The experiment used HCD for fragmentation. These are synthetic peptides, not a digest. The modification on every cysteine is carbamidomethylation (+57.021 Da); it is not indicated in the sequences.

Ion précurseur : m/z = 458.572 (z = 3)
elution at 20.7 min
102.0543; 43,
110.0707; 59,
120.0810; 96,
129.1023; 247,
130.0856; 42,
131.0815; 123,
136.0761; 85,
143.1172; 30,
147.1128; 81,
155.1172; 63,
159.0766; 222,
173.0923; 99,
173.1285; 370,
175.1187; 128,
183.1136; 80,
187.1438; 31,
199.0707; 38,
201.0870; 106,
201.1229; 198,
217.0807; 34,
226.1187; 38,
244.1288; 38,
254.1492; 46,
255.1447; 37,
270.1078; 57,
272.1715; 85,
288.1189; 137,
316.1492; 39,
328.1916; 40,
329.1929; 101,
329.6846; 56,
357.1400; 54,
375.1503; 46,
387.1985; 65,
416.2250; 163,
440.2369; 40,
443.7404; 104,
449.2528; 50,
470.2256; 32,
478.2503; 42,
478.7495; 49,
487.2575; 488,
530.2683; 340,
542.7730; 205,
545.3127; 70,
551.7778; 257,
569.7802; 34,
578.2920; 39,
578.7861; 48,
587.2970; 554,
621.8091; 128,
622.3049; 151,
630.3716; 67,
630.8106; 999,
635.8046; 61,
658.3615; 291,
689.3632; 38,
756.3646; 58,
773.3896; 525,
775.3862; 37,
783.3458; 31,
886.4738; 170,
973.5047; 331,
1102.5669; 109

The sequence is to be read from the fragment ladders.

For the precursor at m/z 458.572 in charge state 3+, the neutral mass is 1372.694 Da.

y series, reading in from the C-terminus, initial value water plus a proton (19.018):
y1 175.1187: +156.1009 = R
y2 272.1715: +97.0528 = P
y3 329.1929: +57.0214 = G
y4 416.2250: +87.0321 = S
y5 530.2683: +114.0433 = N
y6 658.3615: +128.0932 = K
y7 773.3896: +115.0281 = D
y8 886.4738: +113.0842 = L/I
y9 973.5047: +87.0309 = S
Spacing between the final y ion and MH+: 400.20 = a gap, left open

That gives [400.20]SLDKNSGPR; these steps do not settle the rest. Mass does not tell L from I, so L stands for either.

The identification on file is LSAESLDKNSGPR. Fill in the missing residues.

Gap 400.20 -> LSAE (400.196)
Peptide mass: 1372.695 Da (calculated).

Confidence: high, 99%
Fragment assignments:
ion	m/z
imm E	102.0543
internal SA-CO	131.0815
internal SA	159.0766
internal AE-CO	173.0923
a2	173.1285
y1	175.1187
b2-H2O	183.1136
internal ES-H2O	199.0707
internal AE	201.0870
b2	201.1229
internal ES	217.0807
internal DK	244.1288
b3-H2O	254.1492
y2-NH3	255.1447
internal SAE-H2O	270.1078
y2	272.1715
internal SAE	288.1189
internal SLD	316.1492
y3	329.1929
y6++	329.6846
internal SAES	375.1503
y7++	387.1985
y4	416.2250
y8++	443.7404
b5-H2O	470.2256
y9-H2O++	478.2503
y9-H2O++ isotope	478.7495
y9++	487.2575
y5	530.2683
b11++	551.7778
y11-H2O++	578.2920
y11-NH3++	578.7861
y11++	587.2970
y12-H2O++	621.8091
y12-NH3++	622.3049
y12++	630.8106
y6	658.3615
y7-NH3	756.3646
y7	773.3896
y8	886.4738
y9	973.5047